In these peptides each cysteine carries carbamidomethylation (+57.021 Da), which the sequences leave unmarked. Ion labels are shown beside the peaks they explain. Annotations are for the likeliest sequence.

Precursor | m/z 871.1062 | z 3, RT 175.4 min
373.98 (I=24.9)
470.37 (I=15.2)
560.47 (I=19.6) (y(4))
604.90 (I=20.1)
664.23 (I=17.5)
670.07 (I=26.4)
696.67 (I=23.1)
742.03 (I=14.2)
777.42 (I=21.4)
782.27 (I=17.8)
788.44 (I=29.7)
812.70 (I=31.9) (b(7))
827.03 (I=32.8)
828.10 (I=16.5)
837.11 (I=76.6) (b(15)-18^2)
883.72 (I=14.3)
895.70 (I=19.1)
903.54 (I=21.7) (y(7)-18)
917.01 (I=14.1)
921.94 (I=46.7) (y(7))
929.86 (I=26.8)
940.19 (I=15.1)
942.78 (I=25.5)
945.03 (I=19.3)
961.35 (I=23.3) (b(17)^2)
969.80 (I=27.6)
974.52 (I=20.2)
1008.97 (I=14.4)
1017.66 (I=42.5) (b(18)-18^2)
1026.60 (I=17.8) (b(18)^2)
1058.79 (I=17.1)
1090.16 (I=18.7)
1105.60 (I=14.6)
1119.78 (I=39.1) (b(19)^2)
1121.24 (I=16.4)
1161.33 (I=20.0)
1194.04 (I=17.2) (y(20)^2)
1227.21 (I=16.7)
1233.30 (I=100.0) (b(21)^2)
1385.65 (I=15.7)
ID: QPIQITMPFTDIGTFETMWQVK, probable
Mods: none; Intensity explained: 43%; Backbone bonds with an ion: 7 of 21; Taxon: Bos taurus; Order not fixed by the main ion series: Q1-P2, I3-M7, P8-F15, E16-T17, Q20-V21

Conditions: Species sampled: Bos taurus. Recorded for this sample: material: brain cortex; health: healthy; treatment: adult (7-12 years). enzyme=trypsin. Instrument = LTQ Orbitrap; fragmentation = CID. Fragment masses are of low resolution, good to about 0.5 m/z.